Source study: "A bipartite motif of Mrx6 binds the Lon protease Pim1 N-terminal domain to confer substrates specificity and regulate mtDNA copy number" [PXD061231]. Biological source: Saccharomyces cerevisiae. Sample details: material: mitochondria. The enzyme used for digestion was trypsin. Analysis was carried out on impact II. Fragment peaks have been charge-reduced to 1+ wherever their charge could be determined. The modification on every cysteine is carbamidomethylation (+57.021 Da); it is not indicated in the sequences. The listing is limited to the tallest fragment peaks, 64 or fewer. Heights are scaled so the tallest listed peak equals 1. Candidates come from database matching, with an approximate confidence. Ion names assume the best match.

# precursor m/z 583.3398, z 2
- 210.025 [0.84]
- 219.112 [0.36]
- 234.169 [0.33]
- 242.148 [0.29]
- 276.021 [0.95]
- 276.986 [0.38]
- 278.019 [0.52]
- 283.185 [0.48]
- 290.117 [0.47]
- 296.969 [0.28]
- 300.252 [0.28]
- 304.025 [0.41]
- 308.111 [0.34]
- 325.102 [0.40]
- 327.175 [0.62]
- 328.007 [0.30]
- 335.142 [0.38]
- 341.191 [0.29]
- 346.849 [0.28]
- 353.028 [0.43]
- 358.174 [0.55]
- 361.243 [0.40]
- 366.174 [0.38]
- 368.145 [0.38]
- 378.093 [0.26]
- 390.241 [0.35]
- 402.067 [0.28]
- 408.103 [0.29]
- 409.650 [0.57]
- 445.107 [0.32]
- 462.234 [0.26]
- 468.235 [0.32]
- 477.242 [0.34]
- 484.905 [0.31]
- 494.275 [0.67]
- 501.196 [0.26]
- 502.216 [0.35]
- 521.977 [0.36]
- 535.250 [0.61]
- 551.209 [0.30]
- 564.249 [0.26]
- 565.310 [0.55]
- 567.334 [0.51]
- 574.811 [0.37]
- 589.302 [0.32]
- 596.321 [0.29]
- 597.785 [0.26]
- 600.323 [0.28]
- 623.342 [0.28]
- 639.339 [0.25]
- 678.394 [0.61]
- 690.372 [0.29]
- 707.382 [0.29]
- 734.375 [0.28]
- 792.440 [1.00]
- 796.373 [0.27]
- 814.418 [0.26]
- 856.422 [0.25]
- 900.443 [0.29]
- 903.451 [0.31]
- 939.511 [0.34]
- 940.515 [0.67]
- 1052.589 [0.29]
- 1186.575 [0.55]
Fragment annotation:
| m/z | ion |
|---|---|
| 494.275 | y4 |
| 565.310 | y5 |
| 678.394 | y6 |
| 792.440 | y7 |
| 939.511 | y8 |
| 1052.589 | y9 |
| 477.242 | y4-NH3 |
Assignment: ILFNLATFAR (near certain, 99%)
Modified residues: none
Calculated monoisotopic mass: 1164.6655 Da
Mass error: -0.4 ppm
Share of listed intensity explained: 15%
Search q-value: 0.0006
Source protein: Meiotic sister-chromatid recombination protein 6, mitochondrial (MSC6, Q08818)
Position in protein: 634-643
Protein's organism: Saccharomyces cerevisiae